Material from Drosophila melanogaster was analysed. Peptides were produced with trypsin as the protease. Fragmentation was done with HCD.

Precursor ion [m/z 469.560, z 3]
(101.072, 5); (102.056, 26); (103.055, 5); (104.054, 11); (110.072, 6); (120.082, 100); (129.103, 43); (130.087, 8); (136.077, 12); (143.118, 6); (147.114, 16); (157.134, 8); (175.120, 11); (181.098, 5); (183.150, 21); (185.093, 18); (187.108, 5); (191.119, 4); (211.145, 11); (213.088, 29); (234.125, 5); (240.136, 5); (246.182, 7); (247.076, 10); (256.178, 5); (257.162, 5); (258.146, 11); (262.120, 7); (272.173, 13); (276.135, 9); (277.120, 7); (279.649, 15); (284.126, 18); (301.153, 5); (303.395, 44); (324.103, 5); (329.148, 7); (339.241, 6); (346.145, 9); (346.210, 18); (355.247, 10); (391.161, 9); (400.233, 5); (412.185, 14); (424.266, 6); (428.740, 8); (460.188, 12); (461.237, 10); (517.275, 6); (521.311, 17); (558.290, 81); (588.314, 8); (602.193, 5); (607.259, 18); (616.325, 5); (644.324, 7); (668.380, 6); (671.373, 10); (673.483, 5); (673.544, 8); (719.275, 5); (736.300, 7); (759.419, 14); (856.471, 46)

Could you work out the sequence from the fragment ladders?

The precursor is at m/z 469.560, its charge is 3+, and its neutral mass is 1405.658 Da.

From a start of water plus a proton (19.018), the y ions read from the C-terminal end:
y1 147.114: +128.096 = K
y3 346.210: +199.096 = a gap consistent with A + Q
y4 461.237: +115.027 = D
y5 558.290: +97.053 = P
y6 671.373: +113.083 = L/I
The whole peptide (MH+) lies 735.29 above the last y ion, matching a gap of unknown composition

Take a proton (1.007) as the start and read the b series from the N-terminus:
b2 247.076: +246.069 = a gap consistent with D + M
b3 346.145: +99.069 = V
b4 460.188: +114.043 = N
b5 607.259: +147.071 = F
b6 736.300: +129.041 = E

Sequence with mass gaps: <gap 246.069>VNFELPD<gap 199.096>K. Any L could be I.

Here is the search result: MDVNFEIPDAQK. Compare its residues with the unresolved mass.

MD weighs 246.067, for the gap of 246.069.
AQ weighs 199.096, for the gap of 199.096.
Total: 1405.655 Da calculated, 1405.658 Da from the precursor.

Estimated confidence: 0.99
Annotated peaks:
  101.072 Q immonium
  102.056 E immonium
  104.054 M immonium
  120.082 F immonium
  129.103 y1-H2O
  130.087 y1-NH3
  147.114 y1
  247.076 b2
  257.162 y2-H2O
  258.146 y2-NH3
  279.649 y5 2+
  284.126 int PDA
  329.148 int DVN
  346.145 b3
  346.210 y3
  391.161 int NFE
  412.185 int PDAQ
  460.188 b4
  461.237 y4
  558.290 y5
  607.259 b5
  671.373 y6
  719.275 b6-NH3
  736.300 b6